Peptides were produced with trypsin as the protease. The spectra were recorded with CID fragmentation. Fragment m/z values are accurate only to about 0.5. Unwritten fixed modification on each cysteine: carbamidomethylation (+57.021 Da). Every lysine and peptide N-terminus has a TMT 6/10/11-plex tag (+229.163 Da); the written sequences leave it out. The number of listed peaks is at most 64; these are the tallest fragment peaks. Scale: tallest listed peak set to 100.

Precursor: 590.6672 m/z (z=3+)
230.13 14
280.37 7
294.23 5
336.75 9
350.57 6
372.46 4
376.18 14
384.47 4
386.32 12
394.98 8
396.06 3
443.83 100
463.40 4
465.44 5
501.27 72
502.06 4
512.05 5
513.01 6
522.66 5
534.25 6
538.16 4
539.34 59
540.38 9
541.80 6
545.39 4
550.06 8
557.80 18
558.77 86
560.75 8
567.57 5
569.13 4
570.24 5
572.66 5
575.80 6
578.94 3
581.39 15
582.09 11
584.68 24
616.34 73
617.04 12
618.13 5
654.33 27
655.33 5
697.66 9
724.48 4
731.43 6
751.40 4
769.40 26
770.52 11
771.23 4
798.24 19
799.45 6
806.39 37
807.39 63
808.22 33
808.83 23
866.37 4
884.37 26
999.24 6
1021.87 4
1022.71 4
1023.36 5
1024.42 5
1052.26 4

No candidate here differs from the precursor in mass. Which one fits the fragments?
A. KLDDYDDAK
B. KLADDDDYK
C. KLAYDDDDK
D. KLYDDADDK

B: KLADDDDYK. The b and y ions that match come to 5 for A, 15 for B, 7 for C and 4 for D.

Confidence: 99%
Matched peaks:
376.18  y1
539.34  y2
654.33  y3
769.40  y4
884.37  y5
294.23  b1(2+)
386.32  b3(2+)
443.83  b4(2+)
501.27  b5(2+)
558.77  b6(2+)
616.34  b7(2+)
697.66  b8(2+)
751.40  y4-18
866.37  y5-18
584.68  prec-18(3+)
540.38  y2 13C
655.33  y3 13C
770.52  y4 13C